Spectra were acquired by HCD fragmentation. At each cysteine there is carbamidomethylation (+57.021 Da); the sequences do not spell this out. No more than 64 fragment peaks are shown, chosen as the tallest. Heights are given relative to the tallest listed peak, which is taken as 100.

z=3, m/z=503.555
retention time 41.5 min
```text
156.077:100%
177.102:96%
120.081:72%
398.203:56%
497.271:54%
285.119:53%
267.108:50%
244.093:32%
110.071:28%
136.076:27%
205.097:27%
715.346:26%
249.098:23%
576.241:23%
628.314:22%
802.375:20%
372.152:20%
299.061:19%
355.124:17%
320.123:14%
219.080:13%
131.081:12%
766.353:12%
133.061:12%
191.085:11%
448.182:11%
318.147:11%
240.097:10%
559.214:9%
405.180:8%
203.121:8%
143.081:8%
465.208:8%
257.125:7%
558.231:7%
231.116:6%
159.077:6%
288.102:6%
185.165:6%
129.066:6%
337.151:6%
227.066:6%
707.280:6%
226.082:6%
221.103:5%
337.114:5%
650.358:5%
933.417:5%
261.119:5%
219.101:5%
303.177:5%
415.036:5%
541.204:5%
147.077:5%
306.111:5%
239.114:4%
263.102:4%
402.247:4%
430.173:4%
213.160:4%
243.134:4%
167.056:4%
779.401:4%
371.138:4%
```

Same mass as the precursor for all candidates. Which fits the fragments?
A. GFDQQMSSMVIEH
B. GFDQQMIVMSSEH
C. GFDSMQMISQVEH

A, peptide GFDQQMSSMVIEH.

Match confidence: near certain, 99%
Interpreted peaks: 156.08 y1; 177.10 a2; 120.08 F immonium; 398.20 y3; 497.27 y4; 285.12 y2; 267.11 y2-18; 244.09 int DQ; 110.07 H immonium; 205.10 b2; 715.35 y6; 576.24 b5; 628.31 y5; 802.38 y7; 372.15 int DQQ; 320.12 b3; 219.08 int MS; 191.09 int MS-28; 448.18 b4; 318.15 int SMV; 559.21 b5-17; 405.18 int SSMV; 203.12 int MV-28; 257.13 int QQ; 558.23 b5-18; 231.12 int MV; 288.10 int MSS-18; 185.17 int VI-28; 707.28 b6; 933.42 y8; 306.11 int MSS; 263.10 int FD; 430.17 b4-18; 213.16 int VI; 243.13 int IE